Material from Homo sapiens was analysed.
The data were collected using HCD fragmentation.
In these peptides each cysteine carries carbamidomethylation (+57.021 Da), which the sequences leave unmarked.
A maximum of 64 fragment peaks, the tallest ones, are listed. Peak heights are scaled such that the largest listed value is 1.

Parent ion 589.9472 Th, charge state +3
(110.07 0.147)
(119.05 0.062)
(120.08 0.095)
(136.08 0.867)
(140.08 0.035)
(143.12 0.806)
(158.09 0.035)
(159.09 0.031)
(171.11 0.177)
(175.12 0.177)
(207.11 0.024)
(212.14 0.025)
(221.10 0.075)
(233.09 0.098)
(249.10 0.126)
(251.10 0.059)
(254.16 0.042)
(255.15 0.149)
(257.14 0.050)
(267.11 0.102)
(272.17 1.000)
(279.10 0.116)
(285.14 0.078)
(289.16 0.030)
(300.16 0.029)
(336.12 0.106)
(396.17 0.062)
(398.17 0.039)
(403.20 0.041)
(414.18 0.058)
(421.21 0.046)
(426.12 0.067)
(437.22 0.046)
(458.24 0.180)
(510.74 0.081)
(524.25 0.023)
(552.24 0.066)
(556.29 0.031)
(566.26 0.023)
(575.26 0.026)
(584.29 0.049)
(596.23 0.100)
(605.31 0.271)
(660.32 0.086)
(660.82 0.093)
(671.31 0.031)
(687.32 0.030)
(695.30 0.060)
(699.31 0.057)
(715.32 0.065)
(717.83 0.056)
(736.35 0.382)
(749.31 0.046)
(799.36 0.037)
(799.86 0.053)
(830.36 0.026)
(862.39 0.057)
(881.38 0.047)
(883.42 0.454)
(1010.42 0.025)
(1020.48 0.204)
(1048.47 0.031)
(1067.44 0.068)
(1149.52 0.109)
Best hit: GLYDGIEHFMFGEPR, probability 99%
Modifications: none | Precursor error: +6.3 ppm | Bond coverage: 11 of 14 | Source protein: Melanoma-associated antigen B10 (MAGEB10, Q96LZ2) | Organism: Homo sapiens | Neutral mass: 1766.820 Da
What each peak is: 110.07 Imm-H | 120.08 Imm-F | 136.08 Imm-Y | 143.12 a2 | 158.09 y1-17 | 171.11 b2 | 175.12 y1 | 249.10 int EH-18 | 251.10 int YD-28 | 254.16 y2-18 | 255.15 y2-17 | 257.14 int HF-28 | 267.11 int EH | 272.17 y2 | 279.10 int YD | 285.14 int HF | 300.16 int GIE | 336.12 int YDG | 396.17 int EHF-18 | 414.18 int EHF | 437.22 int GIEH | 458.24 y4 | 510.74 y8^2 | 566.26 y9-18^2 | 575.26 y9^2 | 605.31 y5 | 660.32 y11^2 | 660.82 y11^2 iso1 | 717.83 y12^2 | 736.35 y6 | 799.36 y13^2 | 799.86 y13^2 iso1 | 883.42 y7 | 1020.48 y8 | 1149.52 y9